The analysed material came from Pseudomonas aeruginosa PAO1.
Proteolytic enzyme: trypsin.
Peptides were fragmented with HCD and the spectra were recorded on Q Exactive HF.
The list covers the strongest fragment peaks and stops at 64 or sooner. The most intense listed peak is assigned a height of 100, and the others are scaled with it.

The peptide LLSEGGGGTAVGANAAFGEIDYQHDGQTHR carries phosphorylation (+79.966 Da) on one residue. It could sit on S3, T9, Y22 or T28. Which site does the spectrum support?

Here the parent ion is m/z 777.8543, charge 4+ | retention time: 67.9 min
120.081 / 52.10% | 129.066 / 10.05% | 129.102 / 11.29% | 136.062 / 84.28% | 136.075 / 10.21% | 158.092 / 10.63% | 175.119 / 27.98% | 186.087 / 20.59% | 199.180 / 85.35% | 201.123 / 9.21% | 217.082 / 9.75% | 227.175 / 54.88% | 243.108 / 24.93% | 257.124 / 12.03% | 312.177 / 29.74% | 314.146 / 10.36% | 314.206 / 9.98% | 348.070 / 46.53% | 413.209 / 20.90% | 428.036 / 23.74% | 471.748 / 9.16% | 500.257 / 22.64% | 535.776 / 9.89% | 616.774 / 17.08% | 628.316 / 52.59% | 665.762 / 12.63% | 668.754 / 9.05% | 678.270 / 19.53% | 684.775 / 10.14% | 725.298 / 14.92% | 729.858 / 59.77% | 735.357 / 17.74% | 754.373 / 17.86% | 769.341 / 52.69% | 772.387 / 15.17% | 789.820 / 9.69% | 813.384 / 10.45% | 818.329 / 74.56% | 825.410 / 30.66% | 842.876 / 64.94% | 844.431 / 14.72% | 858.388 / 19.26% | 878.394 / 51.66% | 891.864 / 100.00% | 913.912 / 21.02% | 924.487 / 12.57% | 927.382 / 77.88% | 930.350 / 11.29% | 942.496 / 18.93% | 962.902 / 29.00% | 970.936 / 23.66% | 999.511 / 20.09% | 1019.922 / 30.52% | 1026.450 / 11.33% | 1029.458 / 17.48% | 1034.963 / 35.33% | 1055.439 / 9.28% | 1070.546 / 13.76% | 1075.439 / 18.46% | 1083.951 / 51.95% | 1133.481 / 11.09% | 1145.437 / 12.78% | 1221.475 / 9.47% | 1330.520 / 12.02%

The site of modification is T28; the peptide is LLSEGGGGTAVGANAAFGEIDYQHDGQT[Phospho]HR. Putting the modification on T28 matches y5 at 678.270 and y7 at 930.350; putting it on Y22 does not. Placement on T28 fits y13²⁺ at 818.329, y14²⁺ at 891.864 and y15²⁺ at 927.382; placement on T9 does not. A fit to y13²⁺ at 818.329, y14²⁺ at 891.864 and y15²⁺ at 927.382 is obtained with T28 and not with S3.

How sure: 99%
Identified fragments:
  120.081 imm. F
  129.066 internal-GA
  136.075 imm. Y
  158.092 y1-NH3
  175.119 y1
  186.087 internal-AN
  199.180 a2
  201.123 internal-LS
  217.082 internal-SE
  227.175 b2
  243.108 internal-GAN
  257.124 internal-ANA
  312.177 y2
  314.146 internal-GANA
  314.206 b3
  668.754 y10²⁺
  678.270 y5
  725.298 y11²⁺
  754.373 b9-H2O
  769.341 y13-H3PO4²⁺
  772.387 b9
  789.820 y12²⁺
  818.329 y13²⁺
  825.410 b10-H2O
  842.876 y14-H3PO4²⁺
  878.394 y15-H3PO4²⁺
  891.864 y14²⁺
  913.912 y16-H3PO4²⁺
  927.382 y15²⁺
  930.350 y7
  962.902 y16²⁺
  970.936 y17-H3PO4²⁺
  999.511 b12
  1019.922 y17²⁺
  1034.963 y19-H3PO4²⁺
  1055.439 y18²⁺
  1070.546 b13
  1075.439 y19-NH3²⁺
  1083.951 y19²⁺
  1133.481 y20²⁺
  1221.475 y9